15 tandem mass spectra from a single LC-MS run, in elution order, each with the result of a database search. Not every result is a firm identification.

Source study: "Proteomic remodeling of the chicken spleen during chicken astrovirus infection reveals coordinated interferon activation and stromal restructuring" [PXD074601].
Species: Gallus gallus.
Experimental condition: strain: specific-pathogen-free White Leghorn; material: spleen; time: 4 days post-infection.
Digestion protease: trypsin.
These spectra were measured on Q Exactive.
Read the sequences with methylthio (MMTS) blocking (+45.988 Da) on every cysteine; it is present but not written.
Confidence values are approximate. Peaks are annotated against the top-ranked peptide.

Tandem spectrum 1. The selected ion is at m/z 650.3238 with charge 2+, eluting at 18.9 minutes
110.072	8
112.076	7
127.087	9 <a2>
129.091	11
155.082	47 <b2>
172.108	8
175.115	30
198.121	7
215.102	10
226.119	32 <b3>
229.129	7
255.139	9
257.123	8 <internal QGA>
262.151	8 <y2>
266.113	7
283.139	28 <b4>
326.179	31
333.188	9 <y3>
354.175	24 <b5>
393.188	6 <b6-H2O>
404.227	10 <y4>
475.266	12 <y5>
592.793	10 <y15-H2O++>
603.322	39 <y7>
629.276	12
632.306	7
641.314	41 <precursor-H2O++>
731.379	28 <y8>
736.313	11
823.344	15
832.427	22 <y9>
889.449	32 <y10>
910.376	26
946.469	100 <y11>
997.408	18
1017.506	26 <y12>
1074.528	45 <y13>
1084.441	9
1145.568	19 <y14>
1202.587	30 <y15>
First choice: PGAGAGGTQGAAAASR - 0.90

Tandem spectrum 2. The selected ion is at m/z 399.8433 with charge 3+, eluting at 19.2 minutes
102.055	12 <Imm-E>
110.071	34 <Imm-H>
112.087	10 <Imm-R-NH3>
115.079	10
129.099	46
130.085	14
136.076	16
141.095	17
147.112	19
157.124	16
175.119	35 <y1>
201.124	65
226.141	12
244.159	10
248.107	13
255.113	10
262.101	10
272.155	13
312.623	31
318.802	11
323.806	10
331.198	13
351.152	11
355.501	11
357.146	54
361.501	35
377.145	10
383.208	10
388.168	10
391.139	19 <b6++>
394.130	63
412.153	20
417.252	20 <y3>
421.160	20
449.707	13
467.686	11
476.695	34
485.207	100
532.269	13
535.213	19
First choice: HHCDLEELR - 0.40; or ESSSESTDEVK - 0.10
The evidence is split between these peptides.

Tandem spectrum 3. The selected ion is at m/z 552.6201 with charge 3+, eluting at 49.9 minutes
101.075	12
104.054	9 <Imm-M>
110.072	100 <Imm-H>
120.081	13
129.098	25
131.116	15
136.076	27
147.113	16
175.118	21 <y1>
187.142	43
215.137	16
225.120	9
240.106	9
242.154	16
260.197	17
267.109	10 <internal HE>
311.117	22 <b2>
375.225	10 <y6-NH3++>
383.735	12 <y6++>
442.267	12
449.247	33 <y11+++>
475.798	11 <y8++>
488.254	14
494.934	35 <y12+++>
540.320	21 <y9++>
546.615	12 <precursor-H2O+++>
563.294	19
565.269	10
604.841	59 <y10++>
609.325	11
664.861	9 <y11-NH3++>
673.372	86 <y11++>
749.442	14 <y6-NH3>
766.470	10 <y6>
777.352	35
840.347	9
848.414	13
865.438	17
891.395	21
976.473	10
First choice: [Acetyl]-MHHEELAPLQRPR - 0.99

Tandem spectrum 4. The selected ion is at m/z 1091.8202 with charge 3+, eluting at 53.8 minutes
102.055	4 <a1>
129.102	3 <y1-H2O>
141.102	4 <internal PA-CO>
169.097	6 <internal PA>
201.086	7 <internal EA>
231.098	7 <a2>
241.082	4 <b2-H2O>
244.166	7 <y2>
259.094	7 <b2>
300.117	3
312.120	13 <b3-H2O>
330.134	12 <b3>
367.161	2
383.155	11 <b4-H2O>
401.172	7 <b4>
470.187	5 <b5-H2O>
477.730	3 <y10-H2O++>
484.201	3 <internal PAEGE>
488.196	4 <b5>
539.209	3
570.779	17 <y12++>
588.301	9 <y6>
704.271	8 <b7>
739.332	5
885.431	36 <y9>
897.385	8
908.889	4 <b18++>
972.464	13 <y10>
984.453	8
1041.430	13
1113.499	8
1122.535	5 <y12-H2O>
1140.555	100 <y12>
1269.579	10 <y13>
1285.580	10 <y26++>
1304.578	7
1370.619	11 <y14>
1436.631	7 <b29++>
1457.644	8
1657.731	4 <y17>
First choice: EEAASSEPASEKEAAEAESTEPASPAEGEASPK - 0.90

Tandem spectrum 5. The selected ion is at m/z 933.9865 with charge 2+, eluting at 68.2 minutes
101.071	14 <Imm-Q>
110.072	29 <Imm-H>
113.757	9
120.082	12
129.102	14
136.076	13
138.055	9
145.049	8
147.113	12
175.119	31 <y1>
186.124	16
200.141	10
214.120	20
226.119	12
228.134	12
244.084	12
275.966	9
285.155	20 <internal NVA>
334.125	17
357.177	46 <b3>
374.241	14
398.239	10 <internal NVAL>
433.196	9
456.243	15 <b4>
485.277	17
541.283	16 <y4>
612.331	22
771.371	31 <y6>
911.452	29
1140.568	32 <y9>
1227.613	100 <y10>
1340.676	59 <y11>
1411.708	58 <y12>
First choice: LENVALSQQLTETQHR - 0.98

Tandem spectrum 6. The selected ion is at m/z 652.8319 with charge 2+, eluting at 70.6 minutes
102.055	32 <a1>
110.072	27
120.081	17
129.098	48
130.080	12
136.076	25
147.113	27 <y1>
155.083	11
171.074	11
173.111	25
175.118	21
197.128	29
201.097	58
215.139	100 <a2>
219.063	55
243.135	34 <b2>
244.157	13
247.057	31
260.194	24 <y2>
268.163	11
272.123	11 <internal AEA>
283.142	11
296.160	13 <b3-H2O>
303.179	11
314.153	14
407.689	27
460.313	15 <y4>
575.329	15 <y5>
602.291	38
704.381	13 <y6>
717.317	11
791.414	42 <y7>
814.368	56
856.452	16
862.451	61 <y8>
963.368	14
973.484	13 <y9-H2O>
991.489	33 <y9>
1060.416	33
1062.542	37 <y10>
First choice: ELAEASEDSILK - 0.99

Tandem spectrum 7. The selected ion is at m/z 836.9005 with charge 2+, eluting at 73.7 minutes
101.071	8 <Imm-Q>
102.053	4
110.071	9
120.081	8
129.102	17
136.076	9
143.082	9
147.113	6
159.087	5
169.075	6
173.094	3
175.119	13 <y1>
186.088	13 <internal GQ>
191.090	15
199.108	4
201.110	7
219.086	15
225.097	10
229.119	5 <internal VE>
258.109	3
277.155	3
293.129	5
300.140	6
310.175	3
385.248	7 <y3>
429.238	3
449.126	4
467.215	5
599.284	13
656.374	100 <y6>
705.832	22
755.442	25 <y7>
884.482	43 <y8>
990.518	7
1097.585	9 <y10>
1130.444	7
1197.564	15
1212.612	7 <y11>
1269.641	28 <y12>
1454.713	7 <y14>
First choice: SMGQGDNVEVPSSPLR - 0.99

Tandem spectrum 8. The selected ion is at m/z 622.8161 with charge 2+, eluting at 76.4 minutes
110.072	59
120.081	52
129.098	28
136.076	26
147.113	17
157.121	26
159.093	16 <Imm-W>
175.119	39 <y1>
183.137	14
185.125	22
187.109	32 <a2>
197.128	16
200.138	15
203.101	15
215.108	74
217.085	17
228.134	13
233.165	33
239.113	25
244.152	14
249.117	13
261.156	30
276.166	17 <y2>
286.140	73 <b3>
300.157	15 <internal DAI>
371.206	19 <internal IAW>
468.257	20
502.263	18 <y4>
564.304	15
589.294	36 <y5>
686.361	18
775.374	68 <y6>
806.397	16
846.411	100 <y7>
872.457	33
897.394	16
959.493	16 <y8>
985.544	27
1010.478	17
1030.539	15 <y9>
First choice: VDAIAWSPETR - 0.99

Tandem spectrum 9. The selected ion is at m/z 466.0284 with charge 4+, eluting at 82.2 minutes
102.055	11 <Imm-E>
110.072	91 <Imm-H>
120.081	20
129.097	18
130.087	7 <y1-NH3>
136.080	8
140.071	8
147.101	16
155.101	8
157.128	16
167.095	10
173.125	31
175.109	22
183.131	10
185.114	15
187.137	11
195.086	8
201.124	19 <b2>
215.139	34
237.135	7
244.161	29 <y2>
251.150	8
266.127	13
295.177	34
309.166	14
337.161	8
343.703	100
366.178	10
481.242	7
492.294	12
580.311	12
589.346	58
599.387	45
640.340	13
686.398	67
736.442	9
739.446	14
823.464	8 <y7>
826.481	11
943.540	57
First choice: LSSLIRPTAVTLEHVPK - 0.60

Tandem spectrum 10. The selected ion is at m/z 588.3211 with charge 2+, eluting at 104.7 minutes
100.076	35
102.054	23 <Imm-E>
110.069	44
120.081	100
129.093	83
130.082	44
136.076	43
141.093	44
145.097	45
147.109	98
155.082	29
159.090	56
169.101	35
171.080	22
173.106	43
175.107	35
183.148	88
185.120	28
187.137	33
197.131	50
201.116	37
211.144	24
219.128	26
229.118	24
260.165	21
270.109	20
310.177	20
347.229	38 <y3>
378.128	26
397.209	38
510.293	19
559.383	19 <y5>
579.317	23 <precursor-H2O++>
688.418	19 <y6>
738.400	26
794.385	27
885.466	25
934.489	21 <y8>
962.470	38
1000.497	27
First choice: QLDMELVSIK - 0.90

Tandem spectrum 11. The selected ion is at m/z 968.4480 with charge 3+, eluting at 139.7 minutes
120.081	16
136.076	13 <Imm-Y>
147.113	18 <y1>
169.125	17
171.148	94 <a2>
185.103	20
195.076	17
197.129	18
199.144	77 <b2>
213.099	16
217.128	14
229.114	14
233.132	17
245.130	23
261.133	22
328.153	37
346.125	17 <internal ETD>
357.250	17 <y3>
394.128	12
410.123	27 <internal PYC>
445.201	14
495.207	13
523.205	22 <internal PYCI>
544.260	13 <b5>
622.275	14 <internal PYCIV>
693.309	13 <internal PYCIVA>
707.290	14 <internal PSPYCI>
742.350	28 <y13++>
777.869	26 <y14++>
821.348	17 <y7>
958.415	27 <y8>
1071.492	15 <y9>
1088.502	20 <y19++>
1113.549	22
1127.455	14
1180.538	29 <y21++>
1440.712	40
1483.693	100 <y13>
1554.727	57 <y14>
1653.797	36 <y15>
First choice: VVETDPSPYCIVAPDTVIHCEGEPIK - 0.90

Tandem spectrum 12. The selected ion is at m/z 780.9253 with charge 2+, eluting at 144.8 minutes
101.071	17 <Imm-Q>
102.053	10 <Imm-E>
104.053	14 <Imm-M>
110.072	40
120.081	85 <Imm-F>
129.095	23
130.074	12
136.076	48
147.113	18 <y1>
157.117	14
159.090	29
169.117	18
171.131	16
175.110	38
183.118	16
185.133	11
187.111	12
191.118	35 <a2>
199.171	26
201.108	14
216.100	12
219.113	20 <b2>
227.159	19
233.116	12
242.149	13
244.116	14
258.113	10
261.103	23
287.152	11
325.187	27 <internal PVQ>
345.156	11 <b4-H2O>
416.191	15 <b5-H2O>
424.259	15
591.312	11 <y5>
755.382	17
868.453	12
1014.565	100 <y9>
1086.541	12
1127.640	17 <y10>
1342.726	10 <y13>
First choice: AFGSALPVQVMEALK - 0.90

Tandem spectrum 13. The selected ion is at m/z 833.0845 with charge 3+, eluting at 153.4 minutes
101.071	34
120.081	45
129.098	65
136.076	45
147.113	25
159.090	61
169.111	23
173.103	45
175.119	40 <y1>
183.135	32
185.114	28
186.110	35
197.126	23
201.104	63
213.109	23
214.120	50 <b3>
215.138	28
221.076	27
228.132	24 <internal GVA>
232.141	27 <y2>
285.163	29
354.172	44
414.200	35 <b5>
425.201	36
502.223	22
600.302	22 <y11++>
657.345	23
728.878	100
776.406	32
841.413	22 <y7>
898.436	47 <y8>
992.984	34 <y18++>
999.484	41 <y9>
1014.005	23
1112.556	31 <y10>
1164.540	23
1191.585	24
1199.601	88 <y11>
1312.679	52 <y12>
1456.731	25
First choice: GGVAEVEIEDSVISLTGPHCIIGR - 0.90

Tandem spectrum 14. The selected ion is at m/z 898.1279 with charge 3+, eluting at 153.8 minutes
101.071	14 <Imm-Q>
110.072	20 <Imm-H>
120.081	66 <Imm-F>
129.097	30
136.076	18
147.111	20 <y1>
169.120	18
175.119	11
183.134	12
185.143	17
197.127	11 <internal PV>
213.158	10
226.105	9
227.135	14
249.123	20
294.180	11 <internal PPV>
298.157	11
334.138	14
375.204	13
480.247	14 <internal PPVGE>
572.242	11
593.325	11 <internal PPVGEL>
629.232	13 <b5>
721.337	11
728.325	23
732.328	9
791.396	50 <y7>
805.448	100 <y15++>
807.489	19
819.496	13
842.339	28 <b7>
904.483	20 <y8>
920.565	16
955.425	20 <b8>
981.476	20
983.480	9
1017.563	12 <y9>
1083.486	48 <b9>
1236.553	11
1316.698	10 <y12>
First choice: DDHFNVNIQPPVGELLLPVTMSEK - 0.90

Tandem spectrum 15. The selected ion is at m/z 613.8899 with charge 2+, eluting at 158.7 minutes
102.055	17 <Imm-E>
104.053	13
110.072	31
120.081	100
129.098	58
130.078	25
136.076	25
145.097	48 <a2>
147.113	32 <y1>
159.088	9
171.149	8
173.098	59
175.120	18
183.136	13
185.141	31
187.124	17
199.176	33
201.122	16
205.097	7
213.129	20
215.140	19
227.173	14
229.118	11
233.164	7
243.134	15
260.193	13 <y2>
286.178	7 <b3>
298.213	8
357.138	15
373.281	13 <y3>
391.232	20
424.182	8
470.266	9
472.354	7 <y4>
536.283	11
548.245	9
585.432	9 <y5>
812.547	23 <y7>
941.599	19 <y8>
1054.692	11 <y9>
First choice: TALENLIVLLK - 0.99